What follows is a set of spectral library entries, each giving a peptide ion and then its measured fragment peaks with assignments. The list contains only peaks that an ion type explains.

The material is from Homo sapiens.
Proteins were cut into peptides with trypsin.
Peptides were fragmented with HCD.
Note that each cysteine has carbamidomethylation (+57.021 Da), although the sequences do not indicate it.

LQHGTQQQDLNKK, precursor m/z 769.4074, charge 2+
mz 110.0713 abund 245 imm. H
mz 129.1020 abund 213 y1-H2O
mz 147.1127 abund 86 y1
mz 195.0880 abund 41 int(HG)
mz 242.1497 abund 78 b2
mz 243.1441 abund 35 int(NK)
mz 275.2075 abund 122 y2
mz 361.1973 abund 50 b3-H2O
mz 379.2079 abund 269 b3
mz 389.2487 abund 117 y3
mz 502.3315 abund 206 y4
mz 617.3615 abund 44 y5
mz 639.8276 abund 127 y11-H2O 2+
mz 640.3229 abund 181 y11-NH3 2+
mz 648.8335 abund 1000 y11 2+
mz 665.3376 abund 49 b6
mz 696.3497 abund 50 b12 2+
mz 703.8634 abund 44 y12-H2O 2+
mz 704.3525 abund 120 y12-NH3 2+
mz 745.4160 abund 36 y6
mz 760.3972 abund 195 p-H2O 2+
mz 760.8993 abund 242 p-NH3 2+
mz 793.3942 abund 36 b7
mz 1001.5330 abund 35 y8
mz 1036.4706 abund 100 b9
mz 1102.5709 abund 78 y9
mz 1149.5619 abund 89 b10
mz 1159.5928 abund 337 y10
mz 1263.6021 abund 78 b11
mz 1296.6638 abund 167 y11
ID confidence: 0.99

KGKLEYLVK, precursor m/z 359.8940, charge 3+
mz 129.1024 abund 1000 y1-H2O
mz 130.0864 abund 665 y1-NH3
mz 136.0757 abund 580 imm. Y
mz 147.1127 abund 687 y1
mz 186.1237 abund 176 b2
mz 246.1814 abund 295 y2
mz 354.2190 abund 489 p-NH3 3+
mz 475.2890 abund 151 y8 2+
mz 522.3275 abund 139 y4
mz 651.3696 abund 116 y5
mz 764.4543 abund 147 y6
mz 815.4695 abund 117 b7-NH3
ID confidence: 0.99